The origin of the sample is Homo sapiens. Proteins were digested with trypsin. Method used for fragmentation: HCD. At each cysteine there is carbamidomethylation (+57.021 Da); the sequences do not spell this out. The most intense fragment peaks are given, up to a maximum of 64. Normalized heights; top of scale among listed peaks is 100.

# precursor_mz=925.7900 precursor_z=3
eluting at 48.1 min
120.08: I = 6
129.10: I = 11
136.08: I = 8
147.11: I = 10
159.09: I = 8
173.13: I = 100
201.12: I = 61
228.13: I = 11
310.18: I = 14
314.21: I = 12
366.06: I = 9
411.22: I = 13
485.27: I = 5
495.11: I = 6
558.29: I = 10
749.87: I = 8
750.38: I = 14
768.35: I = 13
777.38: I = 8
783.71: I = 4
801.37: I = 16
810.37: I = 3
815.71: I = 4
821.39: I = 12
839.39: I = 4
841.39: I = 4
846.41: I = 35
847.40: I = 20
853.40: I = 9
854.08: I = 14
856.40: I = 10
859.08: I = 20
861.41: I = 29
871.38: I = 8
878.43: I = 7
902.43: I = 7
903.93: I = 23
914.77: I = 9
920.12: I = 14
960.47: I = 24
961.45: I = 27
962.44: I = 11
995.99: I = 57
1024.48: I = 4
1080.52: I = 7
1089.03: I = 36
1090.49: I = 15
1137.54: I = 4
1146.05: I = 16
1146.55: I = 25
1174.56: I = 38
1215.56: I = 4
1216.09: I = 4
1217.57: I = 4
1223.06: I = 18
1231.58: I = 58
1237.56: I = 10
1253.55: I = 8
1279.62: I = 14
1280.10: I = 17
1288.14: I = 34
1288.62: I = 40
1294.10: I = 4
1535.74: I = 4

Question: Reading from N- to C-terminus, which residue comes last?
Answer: That is lysine (K).

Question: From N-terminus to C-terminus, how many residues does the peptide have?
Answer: A total of 25 residues.

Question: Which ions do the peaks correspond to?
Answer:
y1	147.11
y2	310.18
y3	411.22
y4	558.29
y7	847.40
y9	961.45
y10	1090.49
y11	1253.55
y15²⁺	846.41
y16²⁺	903.93
y17²⁺	960.47
y18²⁺	995.99
y19²⁺	1089.03
y20²⁺	1146.05
y21²⁺	1174.56
y22²⁺	1231.58
y22³⁺	821.39
b2	201.12
b3	314.21
b5	485.27
y1-H2O	129.10
y19-NH3²⁺	1080.52
y20-NH3²⁺	1137.54
y22-NH3²⁺	1223.06
y23-NH3²⁺	1279.62
a2	173.13
p-NH3³⁺	920.12
internal IN	228.13
imm. F	120.08
imm. Y	136.08
imm. W	159.09
y20²⁺ iso1	1146.55

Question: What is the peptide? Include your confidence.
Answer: SIINGNWAIDRPGKYEGGGTMFTYK
Estimated confidence: 99%